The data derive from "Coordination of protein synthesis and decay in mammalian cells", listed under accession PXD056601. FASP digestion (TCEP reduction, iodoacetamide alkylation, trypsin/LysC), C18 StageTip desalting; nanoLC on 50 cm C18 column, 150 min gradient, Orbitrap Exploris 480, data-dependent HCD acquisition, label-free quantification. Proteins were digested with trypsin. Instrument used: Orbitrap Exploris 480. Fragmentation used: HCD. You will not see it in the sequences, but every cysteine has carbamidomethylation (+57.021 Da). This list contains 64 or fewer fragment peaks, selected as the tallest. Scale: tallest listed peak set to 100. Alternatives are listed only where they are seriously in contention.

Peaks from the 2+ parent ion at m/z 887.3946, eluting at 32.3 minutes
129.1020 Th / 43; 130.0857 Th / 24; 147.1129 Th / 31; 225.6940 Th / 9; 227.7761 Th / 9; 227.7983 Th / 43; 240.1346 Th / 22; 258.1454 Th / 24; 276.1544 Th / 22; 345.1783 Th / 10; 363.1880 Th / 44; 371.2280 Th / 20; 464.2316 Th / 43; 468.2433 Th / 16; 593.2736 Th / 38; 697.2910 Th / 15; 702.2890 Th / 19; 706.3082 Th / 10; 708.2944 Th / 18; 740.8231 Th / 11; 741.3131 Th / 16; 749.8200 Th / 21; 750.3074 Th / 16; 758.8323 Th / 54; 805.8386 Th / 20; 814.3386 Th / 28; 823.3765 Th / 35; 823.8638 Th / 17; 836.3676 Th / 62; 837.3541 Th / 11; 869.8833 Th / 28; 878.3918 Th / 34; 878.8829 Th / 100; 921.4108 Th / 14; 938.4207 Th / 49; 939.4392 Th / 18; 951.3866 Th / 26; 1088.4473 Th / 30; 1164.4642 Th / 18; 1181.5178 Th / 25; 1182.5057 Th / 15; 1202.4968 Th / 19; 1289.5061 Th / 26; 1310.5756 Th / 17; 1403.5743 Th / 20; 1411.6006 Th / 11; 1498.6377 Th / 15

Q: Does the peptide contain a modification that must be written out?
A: No, none.

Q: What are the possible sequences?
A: KELNSNHDGADETSEK
Posterior probability: 99%

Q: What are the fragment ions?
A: y1 +K = 147.1129; y2 +E = 276.1544; y3 +S = 363.1880; y4 +T = 464.2316; y5 +E = 593.2736; y6 +D = 708.2944; y8 +GA = 836.3676; y9 +D = 951.3866; y10 +H = 1088.4473; y11 +N = 1202.4968; y12 +S = 1289.5061; y13 +N = 1403.5743; y13²⁺ = 702.2890; y14²⁺ +L = 758.8323; b2 +KE = 258.1454; b3 +L = 371.2280; b8 = 938.4207; b11 +GAD = 1181.5178; b12 +E = 1310.5756; b13 +T = 1411.6006; b13²⁺ = 706.3082; b14 +S = 1498.6377; b14²⁺ = 749.8200; b15²⁺ +E = 814.3386; y1-H2O = 129.1020; y1-NH3 = 130.0857; y3-H2O = 345.1783; y14-NH3²⁺ = 750.3074; b2-H2O = 240.1346; b4-NH3 = 468.2433; b8-NH3 = 921.4108; b13-H2O²⁺ = 697.2910; b14-H2O²⁺ = 740.8231; b14-NH3²⁺ = 741.3131; b15-NH3²⁺ = 805.8386; precursor-H2O²⁺ = 878.3918; precursor-NH3²⁺ = 878.8829

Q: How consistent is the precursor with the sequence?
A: Theoretical m/z 887.3979; mass error -3.7 ppm.

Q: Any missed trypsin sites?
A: 1 (after K1).

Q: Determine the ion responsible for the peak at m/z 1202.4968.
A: The signal at m/z 1202.4968 is annotated y11: the last 11 residues (NHDGADETSEK), charge 1+.